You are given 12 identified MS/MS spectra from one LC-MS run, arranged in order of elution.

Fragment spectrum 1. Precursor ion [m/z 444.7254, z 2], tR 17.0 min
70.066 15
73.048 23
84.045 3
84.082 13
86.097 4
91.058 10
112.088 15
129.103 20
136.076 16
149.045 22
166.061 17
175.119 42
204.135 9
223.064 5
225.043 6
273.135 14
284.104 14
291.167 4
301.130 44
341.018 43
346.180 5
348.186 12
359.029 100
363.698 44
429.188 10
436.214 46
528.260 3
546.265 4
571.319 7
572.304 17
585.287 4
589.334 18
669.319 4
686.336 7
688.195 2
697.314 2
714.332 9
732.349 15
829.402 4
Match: RWQGGER
Confidence in the match: 99%
Other candidates: none found
Mods: none
Calculated monoisotopic mass: 887.4362 Da
Mass error: +0.1 ppm
Share of listed intensity explained: 23%
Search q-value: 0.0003
Annotated peaks:
* 436.214 = precursor-NH3 2+
* 175.119 = y1
* 732.349 = y6
* 112.088 = immonium R-NH3
* 714.332 = b6
* 686.336 = a6
* 546.265 = y5
* 585.287 = b5
* 528.260 = b4
* 84.045 = immonium E-H2O
* 697.314 = b6-NH3

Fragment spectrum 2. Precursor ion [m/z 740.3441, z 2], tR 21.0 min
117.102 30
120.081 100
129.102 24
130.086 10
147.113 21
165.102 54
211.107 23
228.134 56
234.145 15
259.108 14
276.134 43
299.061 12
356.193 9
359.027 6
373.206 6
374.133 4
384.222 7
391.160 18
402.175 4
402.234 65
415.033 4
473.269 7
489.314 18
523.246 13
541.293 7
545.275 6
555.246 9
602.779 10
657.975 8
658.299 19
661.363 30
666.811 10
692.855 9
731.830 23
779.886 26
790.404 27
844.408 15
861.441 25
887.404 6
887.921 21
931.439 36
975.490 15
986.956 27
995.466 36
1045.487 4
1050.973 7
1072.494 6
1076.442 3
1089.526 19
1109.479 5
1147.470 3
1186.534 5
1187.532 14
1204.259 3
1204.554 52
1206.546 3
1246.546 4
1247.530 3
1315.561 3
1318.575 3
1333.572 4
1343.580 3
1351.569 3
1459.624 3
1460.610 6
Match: FQDNNAEGDRVSK
Confidence in the match: 99%
Other candidates: none found
Mods: none
Calculated monoisotopic mass: 1478.6750 Da
Mass error: -0.9 ppm
Share of listed intensity explained: 49%
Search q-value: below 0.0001
Annotated peaks:
* 120.081 = immonium F
* 1204.554 = y11
* 276.134 = b2
* 661.363 = y6
* 790.404 = y7
* 861.441 = y8
* 129.102 = y1-H2O
* 731.830 = precursor-NH3 2+
* 147.113 = y1
* 1089.526 = y10
* 391.160 = b3
* 489.314 = y4
* 975.490 = y9
* 234.145 = y2
* 844.408 = y8-NH3
* 259.108 = b2-NH3
* 1187.532 = y11-NH3
* 130.086 = y1-NH3
* 602.779 = y11 2+
* 666.811 = y12 2+
* 1072.494 = y10-NH3
* 1186.534 = y11-H2O
* 374.133 = b3-NH3
* 1333.572 = b12
* 1246.546 = b11
* 1147.470 = b10
* 1315.561 = b12-H2O

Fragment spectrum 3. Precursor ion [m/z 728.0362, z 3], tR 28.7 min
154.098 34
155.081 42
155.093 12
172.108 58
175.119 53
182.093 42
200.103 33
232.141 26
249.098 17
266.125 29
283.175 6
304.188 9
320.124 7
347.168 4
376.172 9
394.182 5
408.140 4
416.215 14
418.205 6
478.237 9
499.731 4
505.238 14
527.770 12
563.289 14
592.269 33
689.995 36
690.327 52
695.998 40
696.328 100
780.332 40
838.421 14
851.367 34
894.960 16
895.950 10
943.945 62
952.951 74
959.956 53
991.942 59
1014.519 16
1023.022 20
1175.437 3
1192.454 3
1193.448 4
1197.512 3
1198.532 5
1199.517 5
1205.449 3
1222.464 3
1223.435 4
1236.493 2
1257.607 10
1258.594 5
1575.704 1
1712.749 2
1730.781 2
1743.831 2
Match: HQQLSDLHKQNMDIYRR
Confidence in the match: 90%
Other candidates: none found
Mods: none
Calculated monoisotopic mass: 2181.0862 Da
Mass error: +0.3 ppm
Share of listed intensity explained: 14%
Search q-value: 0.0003
Annotated peaks:
* 175.119 = y1
* 266.125 = b2
* 1023.022 = y16 2+
* 249.098 = b2-NH3
* 894.960 = y14 2+
* 838.421 = y13 2+
* 304.188 = y4 2+
* 376.172 = b3-H2O
* 394.182 = b3

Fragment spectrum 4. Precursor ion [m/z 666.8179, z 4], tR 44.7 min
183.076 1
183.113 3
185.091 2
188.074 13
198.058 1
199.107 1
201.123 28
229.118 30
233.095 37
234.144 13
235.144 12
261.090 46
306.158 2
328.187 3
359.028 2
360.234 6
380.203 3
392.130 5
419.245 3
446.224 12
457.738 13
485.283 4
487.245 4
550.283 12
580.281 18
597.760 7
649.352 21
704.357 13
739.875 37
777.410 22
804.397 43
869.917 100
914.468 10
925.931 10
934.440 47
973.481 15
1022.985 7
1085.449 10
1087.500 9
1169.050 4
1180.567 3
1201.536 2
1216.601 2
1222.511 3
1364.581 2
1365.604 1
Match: VEVYEDDQDNKIKDPDLTTPDSK
Confidence in the match: 90%
Other candidates: none found
Mods: none
Calculated monoisotopic mass: 2663.2450 Da
Mass error: -0.9 ppm
Share of listed intensity explained: 23%
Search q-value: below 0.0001
Annotated peaks:
* 229.118 = b2
* 201.123 = a2
* 777.410 = y14-H2O 2+
* 973.481 = y9
* 234.144 = y2
* 446.224 = y4
* 1087.500 = y19 2+
* 1022.985 = y18 2+
* 487.245 = y9 2+
* 328.187 = b3
* 1216.601 = y11

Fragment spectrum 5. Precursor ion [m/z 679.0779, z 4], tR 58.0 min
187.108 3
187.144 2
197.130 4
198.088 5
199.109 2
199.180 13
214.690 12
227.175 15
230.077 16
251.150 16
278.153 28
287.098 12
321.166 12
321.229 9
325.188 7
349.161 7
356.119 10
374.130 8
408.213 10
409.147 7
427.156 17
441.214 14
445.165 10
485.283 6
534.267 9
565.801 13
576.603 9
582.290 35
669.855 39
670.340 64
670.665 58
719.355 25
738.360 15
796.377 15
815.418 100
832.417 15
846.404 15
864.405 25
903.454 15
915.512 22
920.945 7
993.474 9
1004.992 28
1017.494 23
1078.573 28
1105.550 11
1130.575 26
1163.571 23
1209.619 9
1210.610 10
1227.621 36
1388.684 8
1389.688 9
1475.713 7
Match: DGGGSALFPALHDSPGAPGGHPLNGQMR
Confidence in the match: 90%
Other candidates: none found
Mods: none
Calculated monoisotopic mass: 2712.2827 Da
Mass error: -0.1 ppm
Share of listed intensity explained: 45%
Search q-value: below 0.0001
Annotated peaks:
* 815.418 = y7
* 582.290 = y11 2+
* 1004.992 = y20 2+
* 719.355 = y21 3+
* 864.405 = y17 2+
* 1163.571 = y11
* 427.156 = b6-H2O
* 230.077 = b3
* 251.150 = internal-LH
* 738.360 = y15 2+
* 287.098 = b4
* 1105.550 = b12-H2O
* 356.119 = b5-H2O
* 408.213 = y7 2+
* 445.165 = b6
* 576.603 = y17 3+
* 1389.688 = y14 M+1
* 534.267 = internal-PALHD
* 1388.684 = y14
* 374.130 = b5
* 349.161 = internal-PGGH
* 325.188 = internal-PLN
* 1475.713 = y15
* 920.945 = y18 2+
Likely co-fragmented peptide: KPLNAFMLYMK/2 at m/z 678.36, with y2 278.153, y3 441.214, b8 915.512, y8 1017.494, b9 1078.573, y9 1130.575, b10 1209.619, y10 1227.621

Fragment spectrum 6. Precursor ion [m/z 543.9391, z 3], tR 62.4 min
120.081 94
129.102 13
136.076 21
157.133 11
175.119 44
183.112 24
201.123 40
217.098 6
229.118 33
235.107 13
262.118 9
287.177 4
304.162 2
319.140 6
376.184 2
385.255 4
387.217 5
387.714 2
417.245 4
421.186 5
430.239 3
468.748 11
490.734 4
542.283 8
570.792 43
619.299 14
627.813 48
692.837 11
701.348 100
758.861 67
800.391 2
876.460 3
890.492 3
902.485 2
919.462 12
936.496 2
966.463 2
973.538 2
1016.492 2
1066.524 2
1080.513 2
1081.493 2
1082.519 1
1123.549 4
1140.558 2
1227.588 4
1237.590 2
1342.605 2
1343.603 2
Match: LDFNGFYAERLER
Confidence in the match: 99%
Other candidates: none found
Mods: none
Calculated monoisotopic mass: 1628.7947 Da
Mass error: +0.5 ppm
Share of listed intensity explained: 86%
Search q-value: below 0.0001
Annotated peaks:
* 701.348 = y11 2+
* 120.081 = immonium F
* 758.861 = y12 2+
* 627.813 = y10 2+
* 175.119 = y1
* 570.792 = y9 2+
* 201.123 = a2
* 229.118 = b2
* 136.076 = immonium Y
* 619.299 = y10-NH3 2+
* 235.107 = internal-YA
* 919.462 = y7-NH3
* 692.837 = y11-NH3 2+
* 468.748 = y7 2+
* 262.118 = internal-FN
* 542.283 = y8 2+
* 319.140 = internal-FNG
* 387.217 = y6 2+
* 417.245 = y3
* 287.177 = y4 2+
* 1123.549 = y9-NH3
* 304.162 = y2
* 1237.590 = y10-NH3
* 1066.524 = y8-NH3
* 376.184 = b3
* 936.496 = y7

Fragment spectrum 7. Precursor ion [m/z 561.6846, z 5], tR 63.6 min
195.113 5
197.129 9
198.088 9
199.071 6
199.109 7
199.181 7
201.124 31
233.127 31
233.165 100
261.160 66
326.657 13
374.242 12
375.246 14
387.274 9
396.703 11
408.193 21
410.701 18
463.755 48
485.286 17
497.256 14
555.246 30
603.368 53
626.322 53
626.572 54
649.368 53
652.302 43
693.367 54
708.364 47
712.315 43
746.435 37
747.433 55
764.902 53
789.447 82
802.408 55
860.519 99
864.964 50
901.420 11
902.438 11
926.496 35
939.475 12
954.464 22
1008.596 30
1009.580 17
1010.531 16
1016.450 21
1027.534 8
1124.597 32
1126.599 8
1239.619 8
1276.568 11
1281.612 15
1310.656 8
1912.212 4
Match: SSQPPADRDPAPFKADPTHWCLLVR
Confidence in the match: 90%
Other candidates: none found
Mods: none
Calculated monoisotopic mass: 2803.3864 Da
Mass error: +0.1 ppm
Share of listed intensity explained: 27%
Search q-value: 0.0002
Annotated peaks:
* 789.447 = y6
* 802.408 = y21 3+
* 603.368 = y5
* 463.755 = y7 2+
* 652.302 = internal-PPADRD
* 926.496 = y7
* 1124.597 = y9
* 555.246 = internal-PADRD
* 1010.531 = y8-NH3
* 387.274 = y3
* 1027.534 = y8
* 1310.656 = y11
* 1239.619 = y10

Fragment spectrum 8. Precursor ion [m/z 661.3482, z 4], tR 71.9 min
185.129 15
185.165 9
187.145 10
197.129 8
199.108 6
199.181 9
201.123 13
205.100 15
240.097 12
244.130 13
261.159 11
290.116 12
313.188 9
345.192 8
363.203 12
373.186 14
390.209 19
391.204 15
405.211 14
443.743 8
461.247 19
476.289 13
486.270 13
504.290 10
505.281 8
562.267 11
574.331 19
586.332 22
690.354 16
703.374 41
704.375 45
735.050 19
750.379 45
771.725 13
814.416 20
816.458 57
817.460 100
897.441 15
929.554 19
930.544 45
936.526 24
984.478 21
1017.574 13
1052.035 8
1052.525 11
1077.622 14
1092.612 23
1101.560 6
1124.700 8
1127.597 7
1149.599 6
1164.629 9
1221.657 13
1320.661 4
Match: ALQQVAVQLRDELGHSFPANSFSK
Confidence in the match: 90%
Other candidates: none found
Mods: none
Calculated monoisotopic mass: 2641.3612 Da
Mass error: +0.9 ppm
Share of listed intensity explained: 14%
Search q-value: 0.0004
Annotated peaks:
* 750.379 = y7
* 984.478 = y9
* 185.129 = b2
* 897.441 = y8
* 363.203 = y3-H2O
* 313.188 = b3
* 1052.035 = y19 2+
* 1101.560 = y20 2+

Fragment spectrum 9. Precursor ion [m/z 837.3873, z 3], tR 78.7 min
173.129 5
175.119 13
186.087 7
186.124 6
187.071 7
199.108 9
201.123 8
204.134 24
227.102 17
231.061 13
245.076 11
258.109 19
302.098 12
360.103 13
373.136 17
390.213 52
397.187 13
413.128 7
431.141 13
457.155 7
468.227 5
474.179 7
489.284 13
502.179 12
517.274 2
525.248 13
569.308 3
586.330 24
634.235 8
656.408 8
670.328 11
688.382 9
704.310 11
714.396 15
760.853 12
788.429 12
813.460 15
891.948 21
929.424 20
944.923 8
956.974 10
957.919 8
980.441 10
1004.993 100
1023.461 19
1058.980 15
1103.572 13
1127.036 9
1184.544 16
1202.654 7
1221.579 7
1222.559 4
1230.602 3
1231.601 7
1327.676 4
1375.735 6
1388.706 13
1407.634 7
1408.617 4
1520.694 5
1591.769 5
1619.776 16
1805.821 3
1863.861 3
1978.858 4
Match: AADDEPEYEDGRGFGIGELVWGK
Confidence in the match: 90%
Other candidates: none found
Mods: none
Calculated monoisotopic mass: 2509.1397 Da
Mass error: +0.1 ppm
Share of listed intensity explained: 53%
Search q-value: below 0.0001
Annotated peaks:
* 1004.993 = y18 2+
* 390.213 = y3
* 204.134 = y2
* 891.948 = y16 2+
* 258.109 = b3
* 373.136 = b4
* 227.102 = internal-EP
* 1184.544 = y21 2+
* 489.284 = y4
* 231.061 = internal-DD
* 431.141 = internal-ADDE
* 360.103 = internal-DDE
* 788.429 = y7
* 302.098 = internal-ADD
* 502.179 = b5
* 245.076 = internal-DE
* 688.382 = y13 2+
* 199.108 = internal-EP-CO
* 1127.036 = y20 2+
* 634.235 = internal-PEYED
* 187.071 = internal-AD
* 457.155 = internal-DDEP
* 186.124 = y2-H2O
* 1375.735 = y13

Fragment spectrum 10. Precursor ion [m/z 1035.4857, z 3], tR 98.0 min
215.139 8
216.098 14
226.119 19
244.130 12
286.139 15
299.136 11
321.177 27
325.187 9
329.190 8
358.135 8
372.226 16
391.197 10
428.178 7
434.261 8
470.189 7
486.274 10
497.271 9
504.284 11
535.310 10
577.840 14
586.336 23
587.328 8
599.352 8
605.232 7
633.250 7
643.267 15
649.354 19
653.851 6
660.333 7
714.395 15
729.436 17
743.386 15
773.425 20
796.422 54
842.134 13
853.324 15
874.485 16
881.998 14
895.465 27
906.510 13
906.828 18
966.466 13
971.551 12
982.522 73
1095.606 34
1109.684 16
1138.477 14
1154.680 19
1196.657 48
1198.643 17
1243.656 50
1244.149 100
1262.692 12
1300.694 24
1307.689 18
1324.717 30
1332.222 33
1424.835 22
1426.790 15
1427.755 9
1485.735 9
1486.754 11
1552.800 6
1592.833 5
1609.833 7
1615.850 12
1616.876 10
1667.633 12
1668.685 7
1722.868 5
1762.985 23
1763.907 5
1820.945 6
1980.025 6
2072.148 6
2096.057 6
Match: FTGDDSMVGDIGDNAGDIQTLSVFNTLSSK
Confidence in the match: 90%
Other candidates: none found
Mods: none
Calculated monoisotopic mass: 3103.4292 Da
Mass error: +2.0 ppm
Share of listed intensity explained: 31%
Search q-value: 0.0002
Annotated peaks:
* 982.522 = y9
* 796.422 = y7
* 1196.657 = y11
* 1095.606 = y10
* 1324.717 = y12
* 321.177 = y3
* 649.354 = y6
* 1307.689 = y12-NH3
* 286.139 = internal-GDI
* 1138.477 = b11
* 1667.633 = b17
* 535.310 = y5
* 434.261 = y4
* 358.135 = internal-GDNA
* 1609.833 = y15
* 653.851 = y12-H2O 2+
* 1592.833 = y15-NH3

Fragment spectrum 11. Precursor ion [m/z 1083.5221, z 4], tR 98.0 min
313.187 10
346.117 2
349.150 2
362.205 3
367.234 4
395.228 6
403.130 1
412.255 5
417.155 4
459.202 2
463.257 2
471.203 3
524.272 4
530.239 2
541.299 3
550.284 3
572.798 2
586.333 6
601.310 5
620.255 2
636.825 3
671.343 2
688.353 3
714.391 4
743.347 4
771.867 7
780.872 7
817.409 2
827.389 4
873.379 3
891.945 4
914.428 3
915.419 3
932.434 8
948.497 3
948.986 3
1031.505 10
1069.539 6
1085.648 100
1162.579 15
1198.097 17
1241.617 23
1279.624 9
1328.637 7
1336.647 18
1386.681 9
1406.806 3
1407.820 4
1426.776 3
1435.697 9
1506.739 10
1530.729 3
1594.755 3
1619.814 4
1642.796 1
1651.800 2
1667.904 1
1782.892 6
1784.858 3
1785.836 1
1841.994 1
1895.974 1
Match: QALVEFEDVLGACNAVNYAADNQIYIAGHPAFVNYSTSQK
Confidence in the match: 99%
Other candidates: none found
Mods: none
Calculated monoisotopic mass: 4330.0641 Da
Mass error: -1.1 ppm
Share of listed intensity explained: 50%
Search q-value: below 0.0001
Annotated peaks:
* 1241.617 = y11
* 1336.647 = y24 2+
* 1198.097 = y22 2+
* 1162.579 = y21 2+
* 1031.505 = b9
* 313.187 = b3
* 1506.739 = y14
* 1435.697 = y13
* 1279.624 = y23 2+
* 932.434 = b8
* 1782.892 = y16
* 1069.539 = y19 2+
* 395.228 = b4-NH3
* 412.255 = b4
* 891.945 = y16 2+
* 827.389 = y7
* 524.272 = b5-NH3
* 1619.814 = y15
* 362.205 = y3
* 541.299 = b5
* 550.284 = y5
* 915.419 = b8-NH3
* 948.497 = y17 2+
* 914.428 = b8-H2O
* 349.150 = internal-NYA
* 817.409 = b7
* 346.117 = internal-GACN
* 671.343 = b6-NH3
* 463.257 = y4
* 1895.974 = y17
* 1642.796 = b16-NH3

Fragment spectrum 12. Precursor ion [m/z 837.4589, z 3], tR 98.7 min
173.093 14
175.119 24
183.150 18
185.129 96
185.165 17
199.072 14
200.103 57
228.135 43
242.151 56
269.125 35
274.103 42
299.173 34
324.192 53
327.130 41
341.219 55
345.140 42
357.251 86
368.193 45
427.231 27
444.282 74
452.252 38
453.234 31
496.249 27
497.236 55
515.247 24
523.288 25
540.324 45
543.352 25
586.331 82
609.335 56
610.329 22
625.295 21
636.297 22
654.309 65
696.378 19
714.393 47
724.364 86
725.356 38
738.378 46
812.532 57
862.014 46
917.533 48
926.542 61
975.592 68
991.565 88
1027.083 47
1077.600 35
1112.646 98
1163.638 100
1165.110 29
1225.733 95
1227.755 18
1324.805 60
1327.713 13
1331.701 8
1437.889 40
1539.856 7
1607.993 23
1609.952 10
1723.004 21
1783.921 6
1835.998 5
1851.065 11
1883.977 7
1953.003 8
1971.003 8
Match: AIGDTAMQDGLLVLHYGLVVSPLK
Confidence in the match: 99%
Other candidates: none found
Mods: none
Calculated monoisotopic mass: 2509.3614 Da
Mass error: -2.6 ppm
Share of listed intensity explained: 47%
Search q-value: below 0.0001
Annotated peaks:
* 1163.638 = y22 2+
* 1112.646 = y10
* 185.129 = b2
* 1225.733 = y11
* 991.565 = y18 2+
* 357.251 = y3
* 444.282 = y4
* 975.592 = y9
* 1324.805 = y12
* 812.532 = y8
* 242.151 = b3
* 917.533 = y17-NH3 2+
* 1027.083 = y19 2+
* 862.014 = y16 2+
* 345.140 = internal-GDTA
* 274.103 = internal-GDT
* 1437.889 = y13
* 1077.600 = y20 2+
* 543.352 = y5
* 1607.993 = y15
* 173.093 = internal-TA
* 1851.065 = y17

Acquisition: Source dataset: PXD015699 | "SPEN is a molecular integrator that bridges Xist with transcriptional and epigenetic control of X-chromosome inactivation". The origin of the sample is Mus musculus. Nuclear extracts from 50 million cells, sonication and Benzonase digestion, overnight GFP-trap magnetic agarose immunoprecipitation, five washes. The sample: material: nuclear extract; extract: GFP-trap immunoprecipitate. Proteins were proteolysed with trypsin. These are HCD spectra acquired on Q Exactive HF-X.